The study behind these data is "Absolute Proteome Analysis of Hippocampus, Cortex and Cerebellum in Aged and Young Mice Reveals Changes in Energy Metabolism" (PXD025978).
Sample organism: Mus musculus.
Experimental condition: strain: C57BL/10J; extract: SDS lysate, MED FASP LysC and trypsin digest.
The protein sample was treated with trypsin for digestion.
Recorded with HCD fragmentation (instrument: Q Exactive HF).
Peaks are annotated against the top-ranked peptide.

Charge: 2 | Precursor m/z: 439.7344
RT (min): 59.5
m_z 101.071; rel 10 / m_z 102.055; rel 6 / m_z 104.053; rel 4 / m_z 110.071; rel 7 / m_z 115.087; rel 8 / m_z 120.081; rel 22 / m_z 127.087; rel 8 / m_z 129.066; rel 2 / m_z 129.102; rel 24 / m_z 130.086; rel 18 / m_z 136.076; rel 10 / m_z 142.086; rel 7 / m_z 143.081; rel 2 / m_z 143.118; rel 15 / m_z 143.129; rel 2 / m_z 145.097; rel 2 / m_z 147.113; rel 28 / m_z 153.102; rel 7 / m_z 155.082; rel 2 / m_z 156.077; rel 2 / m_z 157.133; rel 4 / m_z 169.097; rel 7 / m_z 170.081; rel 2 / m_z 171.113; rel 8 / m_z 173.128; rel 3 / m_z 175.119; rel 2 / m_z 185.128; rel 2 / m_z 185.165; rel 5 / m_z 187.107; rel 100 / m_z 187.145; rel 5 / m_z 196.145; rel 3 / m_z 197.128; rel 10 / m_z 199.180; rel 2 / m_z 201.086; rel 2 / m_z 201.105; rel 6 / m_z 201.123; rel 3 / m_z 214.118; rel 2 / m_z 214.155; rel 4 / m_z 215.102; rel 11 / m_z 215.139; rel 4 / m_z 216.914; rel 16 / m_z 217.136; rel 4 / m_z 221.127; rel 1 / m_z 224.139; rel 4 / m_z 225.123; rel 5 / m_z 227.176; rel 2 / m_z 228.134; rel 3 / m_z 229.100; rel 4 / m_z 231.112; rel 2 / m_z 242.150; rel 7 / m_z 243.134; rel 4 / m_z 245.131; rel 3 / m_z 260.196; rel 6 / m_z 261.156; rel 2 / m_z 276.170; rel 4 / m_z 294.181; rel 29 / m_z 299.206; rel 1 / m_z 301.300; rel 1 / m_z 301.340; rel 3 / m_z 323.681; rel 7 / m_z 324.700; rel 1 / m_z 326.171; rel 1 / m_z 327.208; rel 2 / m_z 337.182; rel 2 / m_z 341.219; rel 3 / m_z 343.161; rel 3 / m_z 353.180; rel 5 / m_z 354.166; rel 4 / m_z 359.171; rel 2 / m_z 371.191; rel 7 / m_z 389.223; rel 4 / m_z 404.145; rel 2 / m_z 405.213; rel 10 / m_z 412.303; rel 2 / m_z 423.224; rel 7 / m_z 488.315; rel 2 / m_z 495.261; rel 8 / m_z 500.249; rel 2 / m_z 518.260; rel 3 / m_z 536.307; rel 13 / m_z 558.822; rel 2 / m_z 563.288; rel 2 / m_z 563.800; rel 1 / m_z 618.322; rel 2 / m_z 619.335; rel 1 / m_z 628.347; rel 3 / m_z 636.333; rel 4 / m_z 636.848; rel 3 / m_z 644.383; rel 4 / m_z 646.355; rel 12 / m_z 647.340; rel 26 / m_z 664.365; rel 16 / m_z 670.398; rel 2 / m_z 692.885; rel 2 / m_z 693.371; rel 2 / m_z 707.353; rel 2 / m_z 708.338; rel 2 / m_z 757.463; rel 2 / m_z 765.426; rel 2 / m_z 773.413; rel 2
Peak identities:
- y1+ +K, 147.11
- y2+ +F, 294.18
- y3+ +E, 423.22
- y4+ +L, 536.31
- y5+ +Q, 664.37
- b2+ +DV, 215.10
- b3+ +Q, 343.16
- y1-H2O+, 129.10
- y1-NH3+, 130.09
- y2-H2O+, 276.17
- y3-H2O+, 405.21
- y5-H2O+, 646.36
- y5-NH3+, 647.34
- y5-H2O++, 323.68
- a2+, 187.11
- QL-CO internal, 214.16
- LE-CO internal, 215.14
- LE-H2O internal, 225.12
- VQ internal, 228.13
- QL internal, 242.15
- LE internal, 243.13
- VQL internal, 341.22
- QLE-H2O internal, 353.18
- QLE internal, 371.19
- QLEF internal, 518.26
- imm Q, 101.07
- imm E, 102.06
- imm F, 120.08
Putative peptide: DVQLEFK
Certainty: near certain
Competing matches: nothing close
Elemental formula: C40H63N9O13
Monoisotopic mass: 877.4545 Da
Matched intensity: 60%
Bonds covered: 5 of 6
From protein: Tectonin beta-propeller repeat-containing protein 1 (Tecpr1, Q80VP0)
Residues: 30-36
Taxon: Mus musculus
Observed mass: 877.454 Da